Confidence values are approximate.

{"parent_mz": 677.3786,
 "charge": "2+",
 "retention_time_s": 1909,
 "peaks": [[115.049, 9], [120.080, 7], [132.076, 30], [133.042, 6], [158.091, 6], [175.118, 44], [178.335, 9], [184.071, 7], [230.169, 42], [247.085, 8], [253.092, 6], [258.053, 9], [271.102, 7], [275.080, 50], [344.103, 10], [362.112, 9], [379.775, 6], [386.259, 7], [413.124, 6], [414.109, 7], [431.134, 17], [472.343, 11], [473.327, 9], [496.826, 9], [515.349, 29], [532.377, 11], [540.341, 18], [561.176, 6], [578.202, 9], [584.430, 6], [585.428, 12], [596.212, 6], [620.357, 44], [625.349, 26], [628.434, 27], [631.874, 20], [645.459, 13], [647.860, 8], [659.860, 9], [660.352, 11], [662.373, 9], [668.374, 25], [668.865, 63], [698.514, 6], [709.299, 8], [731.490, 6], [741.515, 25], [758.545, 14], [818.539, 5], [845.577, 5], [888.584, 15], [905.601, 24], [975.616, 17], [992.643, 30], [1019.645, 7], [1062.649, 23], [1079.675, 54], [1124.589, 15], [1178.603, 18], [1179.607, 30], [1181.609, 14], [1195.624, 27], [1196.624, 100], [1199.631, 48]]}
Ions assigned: 120.08 immonium F, 133.04 immonium C(cam), 158.09 y1-NH3, 175.12 y1, 230.17 intact tag, 247.09 a2, 258.05 b2-NH3, 275.08 b2, 344.10 b3-H2O, 362.11 b3, 379.78 y4++, 431.13 b4-H2O, 496.83 y6++, 515.35 y2-NH3, 532.38 y2, 540.34 y7++, 578.20 b5-H2O, 584.43 internal LIK(tmt), 596.21 b5, 620.36 y8++, 628.43 y3-NH3, 645.46 y3, 668.37 precursor-H2O++, 668.87 precursor-NH3++, 709.30 b6, 741.52 y4-NH3, 758.55 y4, 888.58 y5-NH3, 975.62 y6-NH3, 992.64 y6, 1062.65 y7-NH3, 1079.68 y7
Putative IDs:
1. NC(cam)SSFLIK(tmt)R (prob. 99%)
PTMs: carbamidomethylation on C2 and a TMT 6/10/11-plex tag on K8
Formula: C56[13C]4H101N16[15N]O16S
Intensity explained: 56%
Bond coverage: 7 of 8
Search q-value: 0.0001
Organism: Homo sapiens
Measured neutral mass: 1352.743 Da
Order not fixed by the main ion series: S4-F5

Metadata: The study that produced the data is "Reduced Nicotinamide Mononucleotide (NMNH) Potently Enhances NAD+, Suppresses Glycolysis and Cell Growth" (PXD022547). The sample analysed here came from Homo sapiens. Recorded for this sample: material: cultured cells. Peptides were produced with trypsin as the protease. Instrument used: Orbitrap Fusion Lumos. Fragmentation used: HCD.